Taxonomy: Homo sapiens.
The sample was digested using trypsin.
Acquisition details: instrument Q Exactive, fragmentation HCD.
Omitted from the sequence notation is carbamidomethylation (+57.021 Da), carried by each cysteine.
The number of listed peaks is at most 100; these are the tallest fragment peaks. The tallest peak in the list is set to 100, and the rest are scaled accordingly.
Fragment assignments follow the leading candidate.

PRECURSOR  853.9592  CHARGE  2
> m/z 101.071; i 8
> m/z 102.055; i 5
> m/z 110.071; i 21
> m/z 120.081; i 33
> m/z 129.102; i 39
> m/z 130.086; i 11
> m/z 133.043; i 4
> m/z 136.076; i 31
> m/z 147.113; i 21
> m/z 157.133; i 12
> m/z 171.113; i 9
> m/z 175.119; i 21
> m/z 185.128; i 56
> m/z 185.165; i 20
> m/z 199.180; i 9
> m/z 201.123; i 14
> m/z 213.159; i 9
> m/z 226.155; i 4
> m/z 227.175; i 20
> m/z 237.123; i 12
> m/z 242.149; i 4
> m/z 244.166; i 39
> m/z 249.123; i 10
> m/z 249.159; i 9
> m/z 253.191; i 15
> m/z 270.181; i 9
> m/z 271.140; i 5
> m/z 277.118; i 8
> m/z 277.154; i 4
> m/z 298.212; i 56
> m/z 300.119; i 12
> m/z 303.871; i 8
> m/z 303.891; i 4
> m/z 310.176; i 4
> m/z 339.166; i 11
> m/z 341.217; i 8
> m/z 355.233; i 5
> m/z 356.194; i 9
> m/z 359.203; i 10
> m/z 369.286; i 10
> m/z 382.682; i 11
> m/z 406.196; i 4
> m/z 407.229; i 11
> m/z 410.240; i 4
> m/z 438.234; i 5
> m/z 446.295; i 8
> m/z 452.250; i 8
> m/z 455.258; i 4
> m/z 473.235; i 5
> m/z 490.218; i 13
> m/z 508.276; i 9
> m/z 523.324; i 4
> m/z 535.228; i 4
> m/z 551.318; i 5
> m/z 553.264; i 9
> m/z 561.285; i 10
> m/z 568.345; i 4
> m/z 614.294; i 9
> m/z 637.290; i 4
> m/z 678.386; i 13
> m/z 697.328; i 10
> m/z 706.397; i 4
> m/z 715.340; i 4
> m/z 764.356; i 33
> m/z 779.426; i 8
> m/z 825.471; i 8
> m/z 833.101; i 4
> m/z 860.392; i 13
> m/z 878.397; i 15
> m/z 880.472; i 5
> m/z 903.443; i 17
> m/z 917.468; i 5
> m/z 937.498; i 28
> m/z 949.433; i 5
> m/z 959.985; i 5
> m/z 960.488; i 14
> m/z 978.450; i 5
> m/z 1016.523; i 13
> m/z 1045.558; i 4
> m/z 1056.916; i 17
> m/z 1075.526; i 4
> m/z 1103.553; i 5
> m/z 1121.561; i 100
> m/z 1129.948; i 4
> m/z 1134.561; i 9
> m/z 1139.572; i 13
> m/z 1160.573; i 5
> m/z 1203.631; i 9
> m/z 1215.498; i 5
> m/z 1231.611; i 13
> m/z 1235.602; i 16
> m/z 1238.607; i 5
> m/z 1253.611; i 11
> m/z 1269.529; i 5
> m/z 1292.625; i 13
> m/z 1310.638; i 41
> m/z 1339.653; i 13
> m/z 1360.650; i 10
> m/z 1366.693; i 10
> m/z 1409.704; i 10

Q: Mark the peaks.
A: 147.113 [y1 +K] | 244.166 [y2 +P] | 407.229 [y3 +Y] | 508.276 [y4 +T] | 678.386 [y6 +GL] | 779.426 [y7 +T] | 880.472 [y8 +T] | 937.498 [y9 +G] | 1139.572 [y10 +W(ox)] | 1253.611 [y11 +N] | 1310.638 [y12 +G] | 1409.704 [y13 +V] | 185.128 [b2 +LA] | 298.212 [b3 +L] | 568.345 [b6 +VGN] | 129.102 [y1-H2O] | 130.086 [y1-NH3] | 226.155 [y2-H2O] | 1121.561 [y10-H2O] | 561.285 [y10-H2O++] | 1235.602 [y11-H2O] | 1292.625 [y12-H2O] | 551.318 [b6-NH3] | 157.133 [a2] | 171.113 [internal GL] | 185.165 [internal LV-CO] | 213.159 [internal LV] | 270.181 [internal LVG] | 271.140 [internal VGN] | 341.217 [internal ALVG] | 136.076 [Imm-Y]

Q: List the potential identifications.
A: LALVGNW(ox)GTTGLTYPK (prob. 90%)

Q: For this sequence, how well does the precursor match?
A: From the calculated m/z, 853.9592, an error of 0.0 ppm follows.

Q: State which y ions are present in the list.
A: y1, y2, y3, y4, y6, y7, y8, y9, y10, y11, y12 and y13.